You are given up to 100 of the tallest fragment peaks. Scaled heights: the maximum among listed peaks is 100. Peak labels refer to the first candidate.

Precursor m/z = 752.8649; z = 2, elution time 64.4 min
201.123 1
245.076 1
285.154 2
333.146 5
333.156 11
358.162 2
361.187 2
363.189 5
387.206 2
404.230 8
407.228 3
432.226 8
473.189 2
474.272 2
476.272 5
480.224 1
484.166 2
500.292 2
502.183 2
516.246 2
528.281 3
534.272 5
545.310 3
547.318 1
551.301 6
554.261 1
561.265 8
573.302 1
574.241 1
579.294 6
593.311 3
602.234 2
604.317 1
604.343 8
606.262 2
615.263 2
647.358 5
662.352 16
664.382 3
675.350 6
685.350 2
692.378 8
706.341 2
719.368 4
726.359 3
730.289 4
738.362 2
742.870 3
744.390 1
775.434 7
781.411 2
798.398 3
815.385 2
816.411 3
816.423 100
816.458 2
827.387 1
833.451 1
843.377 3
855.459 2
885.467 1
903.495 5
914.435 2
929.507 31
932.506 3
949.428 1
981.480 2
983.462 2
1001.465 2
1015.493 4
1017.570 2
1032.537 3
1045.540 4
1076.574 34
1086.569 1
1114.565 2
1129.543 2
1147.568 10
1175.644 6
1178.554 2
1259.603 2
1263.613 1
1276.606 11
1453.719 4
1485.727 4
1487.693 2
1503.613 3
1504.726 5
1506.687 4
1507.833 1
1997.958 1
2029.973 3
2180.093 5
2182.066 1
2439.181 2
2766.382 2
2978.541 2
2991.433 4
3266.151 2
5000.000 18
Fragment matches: 363.189 -> y3 +SEK | 476.272 -> y4 +L | 662.352 -> y5 +W | 775.434 -> y6 +I | 903.495 -> y7 +Q | 1032.537 -> y8 +E | 1147.568 -> y9 +D | 1276.606 -> y10 +E | 358.162 -> b3 +DIE | 473.189 -> b4 +D | 602.234 -> b5 +E | 730.289 -> b6 +Q | 843.377 -> b7 +I | 201.123 -> a2 | 574.241 -> a5 | 815.385 -> a7 | 1504.726 -> p
Leading candidate: DIEDEQIWLSEK
Confidence: 0.99
Other possibilities: none
Chemical formula: C66H101N15O25
Mass error: +3.9 ppm
Bonds covered: 8 of 11

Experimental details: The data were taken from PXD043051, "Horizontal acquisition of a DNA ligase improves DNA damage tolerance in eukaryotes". The sample was taken from Adineta vaga. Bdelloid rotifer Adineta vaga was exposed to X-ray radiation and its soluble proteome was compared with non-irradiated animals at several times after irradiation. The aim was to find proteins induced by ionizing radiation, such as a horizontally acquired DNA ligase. Recorded for this sample: material: whole animal soluble protein extract. Enzymatic digestion was performed using trypsin. The peptides were measured on timsTOF Pro.